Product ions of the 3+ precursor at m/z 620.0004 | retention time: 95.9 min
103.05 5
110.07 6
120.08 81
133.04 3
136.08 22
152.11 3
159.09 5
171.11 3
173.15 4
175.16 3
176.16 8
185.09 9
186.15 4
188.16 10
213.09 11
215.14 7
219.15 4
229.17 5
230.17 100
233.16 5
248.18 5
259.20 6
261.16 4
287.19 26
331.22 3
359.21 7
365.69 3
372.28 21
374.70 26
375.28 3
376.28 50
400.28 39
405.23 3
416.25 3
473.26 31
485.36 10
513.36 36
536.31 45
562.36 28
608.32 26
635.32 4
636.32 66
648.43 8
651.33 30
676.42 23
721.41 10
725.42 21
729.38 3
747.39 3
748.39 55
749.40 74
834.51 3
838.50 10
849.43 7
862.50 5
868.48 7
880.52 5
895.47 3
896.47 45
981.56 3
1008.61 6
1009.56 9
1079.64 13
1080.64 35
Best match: [TMT6plex]-ENYLFLTPDC[Carbamidomethyl]K[TMT6plex]
Estimated confidence: 0.99
Also possible: none
Mods: a TMT 6/10/11-plex tag on the N-terminus, carbamidomethylation on C10 and a TMT 6/10/11-plex tag on K11
Precursor error: +2.4 ppm
Backbone bonds with an ion: 10 of 10
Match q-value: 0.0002
Neutral mass: 1856.979 Da
Residues whose order the peaks leave open: none
Peak assignments:
103.05 5 none
110.07 6 none
120.08 81 imm F
133.04 3 imm C(cam)
136.08 22 imm Y
152.11 3 none
159.09 5 none
171.11 3 none
173.15 4 none
175.16 3 none
176.16 8 none
185.09 9 int(PD-28)
186.15 4 none
188.16 10 none
213.09 11 int(PD)
215.14 7 int(LT)
219.15 4 none
229.17 5 none
230.17 100 cleaved tag
233.16 5 int(LF-28)
248.18 5 none
259.20 6 none
261.16 4 int(LF)
287.19 26 none
331.22 3 a1
359.21 7 b1
365.69 3 y4-18^2+
372.28 21 none
374.70 26 y4^2+
375.28 3 none
376.28 50 y1
400.28 39 none
405.23 3 none
416.25 3 none
473.26 31 b2
485.36 10 none
513.36 36 none
536.31 45 y2
562.36 28 none
608.32 26 a3
635.32 4 none
636.32 66 b3
648.43 8 none
651.33 30 y3
676.42 23 none
721.41 10 a4
725.42 21 none
729.38 3 none
747.39 3 none
748.39 55 y4
749.40 74 b4
834.51 3 none
838.50 10 none
849.43 7 y5
862.50 5 none
868.48 7 a5
880.52 5 none
895.47 3 none
896.47 45 b5
981.56 3 a6
1008.61 6 none
1009.56 9 b6
1079.64 13 none
1080.64 35 none

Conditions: Material from Canis lupus familiaris was analysed. Experimental condition: material: blood plasma. The peptides come from proteins digested with trypsin. Measured on Q Exactive Plus.